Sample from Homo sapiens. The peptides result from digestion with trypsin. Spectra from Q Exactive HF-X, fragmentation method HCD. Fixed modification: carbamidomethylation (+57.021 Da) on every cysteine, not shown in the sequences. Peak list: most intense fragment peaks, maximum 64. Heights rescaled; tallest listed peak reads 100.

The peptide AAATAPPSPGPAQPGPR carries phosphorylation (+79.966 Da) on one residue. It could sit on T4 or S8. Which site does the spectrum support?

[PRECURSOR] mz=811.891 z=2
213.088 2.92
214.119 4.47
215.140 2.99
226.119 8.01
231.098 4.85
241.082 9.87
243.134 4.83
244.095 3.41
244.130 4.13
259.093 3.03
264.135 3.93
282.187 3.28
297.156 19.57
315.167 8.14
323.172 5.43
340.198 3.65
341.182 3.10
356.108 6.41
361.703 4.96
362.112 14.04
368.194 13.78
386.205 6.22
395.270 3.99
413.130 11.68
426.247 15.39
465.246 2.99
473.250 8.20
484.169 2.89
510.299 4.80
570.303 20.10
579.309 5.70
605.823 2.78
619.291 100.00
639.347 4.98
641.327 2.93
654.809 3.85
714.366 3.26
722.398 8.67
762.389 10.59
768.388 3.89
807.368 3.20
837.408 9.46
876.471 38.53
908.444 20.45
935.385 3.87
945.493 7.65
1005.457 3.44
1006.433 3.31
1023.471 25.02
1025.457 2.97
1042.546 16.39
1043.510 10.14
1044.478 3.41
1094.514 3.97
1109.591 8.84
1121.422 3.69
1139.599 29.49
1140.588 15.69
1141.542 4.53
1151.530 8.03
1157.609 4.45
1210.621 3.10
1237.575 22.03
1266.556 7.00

ion(s): b4 at 315.167, y12++ at 619.291 and y12 at 1237.575 | fits: S8 | does not fit: T4. The residue carrying it is S8: AAATAPPS[Phospho]PGPAQPGPR.

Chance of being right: 99%
Ions assigned: b3 (214.119); QP internal (226.119); AAT internal (244.130); b4-H2O (297.156); b4 (315.167); PGPA internal (323.172); ATAP internal (341.182); PPS[Phospho] internal (362.112); b5-H2O (368.194); b5 (386.205); y4 (426.247); b6-H2O (465.246); y10-H3PO4++ (473.250); y12-H3PO4++ (570.303); y13-H3PO4++ (605.823); y12++ (619.291); y13++ (654.809); y7 (722.398); y8-NH3 (762.389); y9 (876.471); y10-H3PO4 (945.493); y10-H2O (1025.457); y11-H3PO4 (1042.546); y12-H3PO4 (1139.599); y12 (1237.575)